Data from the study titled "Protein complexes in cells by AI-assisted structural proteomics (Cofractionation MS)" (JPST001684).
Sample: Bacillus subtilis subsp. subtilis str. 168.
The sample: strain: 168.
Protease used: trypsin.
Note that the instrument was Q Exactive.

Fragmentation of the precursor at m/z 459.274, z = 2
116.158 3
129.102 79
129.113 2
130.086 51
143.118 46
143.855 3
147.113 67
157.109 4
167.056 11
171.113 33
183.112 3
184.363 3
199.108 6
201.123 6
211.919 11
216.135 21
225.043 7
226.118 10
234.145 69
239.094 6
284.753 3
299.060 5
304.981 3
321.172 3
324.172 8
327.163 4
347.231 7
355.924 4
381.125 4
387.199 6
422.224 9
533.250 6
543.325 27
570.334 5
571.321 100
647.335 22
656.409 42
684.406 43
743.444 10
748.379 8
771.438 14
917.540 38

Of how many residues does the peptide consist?
Length: 8 residues.

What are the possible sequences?
1. RTEALISK | very high

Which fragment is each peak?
{"129.102": "y1-H2O", "129.113": "a1", "130.086": "y1-NH3", "147.113": "y1", "183.112": "int IS-H2O", "201.123": "int IS", "216.135": "y2-H2O", "234.145": "y2", "347.231": "y3", "387.199": "b3", "543.325": "a5", "571.321": "b5", "656.409": "a6", "684.406": "b6", "743.444": "a7", "771.438": "b7", "917.540": "parent"}

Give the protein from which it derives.
Uncharacterized protein YccF (yccF, O34478), residues 193 to 200.

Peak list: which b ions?
b3, b5, b6 and b7.

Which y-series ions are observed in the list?
y1, y2 and y3.

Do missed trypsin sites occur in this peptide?
1, C-terminal to R1.